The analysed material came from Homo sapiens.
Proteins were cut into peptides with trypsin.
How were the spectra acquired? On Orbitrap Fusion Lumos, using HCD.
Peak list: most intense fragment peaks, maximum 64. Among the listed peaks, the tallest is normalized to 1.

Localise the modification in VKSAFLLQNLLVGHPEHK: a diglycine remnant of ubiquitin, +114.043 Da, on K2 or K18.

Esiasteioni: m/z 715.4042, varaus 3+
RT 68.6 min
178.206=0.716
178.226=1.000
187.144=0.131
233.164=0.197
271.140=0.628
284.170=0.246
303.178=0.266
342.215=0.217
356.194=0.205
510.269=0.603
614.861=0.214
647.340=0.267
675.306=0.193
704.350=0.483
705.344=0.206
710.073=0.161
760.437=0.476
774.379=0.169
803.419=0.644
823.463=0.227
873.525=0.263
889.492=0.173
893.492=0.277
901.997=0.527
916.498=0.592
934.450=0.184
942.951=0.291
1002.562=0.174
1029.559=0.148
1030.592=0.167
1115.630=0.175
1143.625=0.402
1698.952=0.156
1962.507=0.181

For y4 at 510.269, y7 at 803.419 and y8 at 916.498, K2 gives a match and placement on K18 gives none. The modified residue is K2: VK(gg)SAFLLQNLLVGHPEHK.

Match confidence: confident, 99%
Peak identities: [(803.419, "y7"), (510.269, "y4"), (916.498, "y8"), (901.997, "y16^2"), (704.350, "y6"), (760.437, "b6"), (1143.625, "y10"), (893.492, "y16-NH3^2"), (647.340, "b5"), (873.525, "b7"), (284.170, "y2"), (342.215, "b2"), (614.861, "b10^2"), (356.194, "internal-LQN"), (1115.630, "b9"), (1698.952, "y15-NH3")]